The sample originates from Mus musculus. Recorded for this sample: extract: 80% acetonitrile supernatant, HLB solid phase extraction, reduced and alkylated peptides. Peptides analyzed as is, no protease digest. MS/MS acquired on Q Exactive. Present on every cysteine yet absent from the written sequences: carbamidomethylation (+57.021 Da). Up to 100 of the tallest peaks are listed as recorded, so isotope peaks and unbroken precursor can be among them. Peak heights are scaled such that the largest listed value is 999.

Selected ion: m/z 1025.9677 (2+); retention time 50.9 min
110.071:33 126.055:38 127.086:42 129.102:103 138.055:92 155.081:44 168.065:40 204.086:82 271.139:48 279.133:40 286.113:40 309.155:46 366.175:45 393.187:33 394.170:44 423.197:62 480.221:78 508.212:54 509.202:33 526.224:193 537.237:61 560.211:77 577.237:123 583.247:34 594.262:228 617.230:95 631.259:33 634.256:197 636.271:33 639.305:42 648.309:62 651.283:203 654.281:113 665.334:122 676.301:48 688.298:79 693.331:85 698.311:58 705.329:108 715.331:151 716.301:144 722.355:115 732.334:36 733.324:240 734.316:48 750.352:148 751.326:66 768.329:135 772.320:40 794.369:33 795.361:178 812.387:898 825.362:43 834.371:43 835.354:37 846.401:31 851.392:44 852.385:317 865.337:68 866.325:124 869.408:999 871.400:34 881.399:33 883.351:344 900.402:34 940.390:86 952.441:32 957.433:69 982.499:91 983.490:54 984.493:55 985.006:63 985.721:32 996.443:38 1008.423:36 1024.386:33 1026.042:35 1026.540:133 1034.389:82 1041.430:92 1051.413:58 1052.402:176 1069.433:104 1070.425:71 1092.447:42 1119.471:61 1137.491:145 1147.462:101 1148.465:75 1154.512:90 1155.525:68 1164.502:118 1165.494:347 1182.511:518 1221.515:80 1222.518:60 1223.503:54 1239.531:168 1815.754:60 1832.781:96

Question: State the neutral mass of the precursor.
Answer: Mass (neutral) 2049.921 Da, computed as (m/z − 1.00728) × 2.

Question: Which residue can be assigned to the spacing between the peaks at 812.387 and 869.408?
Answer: The distance between the peaks is 57.021, which fits the residue mass of glycine (G), 57.021.

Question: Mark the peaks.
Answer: 869.41 (y9), 812.39 (y8), 1182.51 (b10), 1165.49 (b10-NH3), 883.35 (b8), 852.39 (y9-NH3), 594.26 (internal PPNNNG), 526.22 (b5), 795.36 (y8-NH3), 1052.40 (b9-NH3), 1239.53 (b11), 715.33 (y7), 768.33 (b7), 866.33 (b8-NH3), 1164.50 (b10-H2O), 654.28 (b6), 1069.43 (b9), 1832.78 (b17), 1041.43 (a9), 982.50 (y10), 1154.51 (a10), 1221.52 (b11-H2O), 957.43 (b18-H2O^2), 1155.53 (a10 isotope), 865.34 (b8-H2O), 423.20 (internal PPNN), 537.24 (internal PPNNN), 1815.75 (b17-NH3), 1222.52 (b11-H2O isotope), 1051.41 (b9-H2O), 698.31 (y7-NH3), 508.21 (b5-H2O), 271.14 (internal NGV), 309.16 (internal PPN), 366.18 (internal GPPN), 851.39 (y9-H2O), 394.17 (b4-NH3), 155.08 (internal GP), 127.09 (internal GP-CO), 286.11 (internal NNG), 583.25 (b10-NH3^2), 509.20 (b5-NH3), 636.27 (b6-H2O), 393.19 (b4-H2O), 794.37 (y8-H2O)

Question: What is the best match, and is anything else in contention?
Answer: {"(-17.03)-QNGKDQNDWIGPPNNNGVT": "99%"}

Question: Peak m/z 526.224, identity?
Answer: m/z 526.224 = b5; the first 5 residues (QNGKD), charge 1+.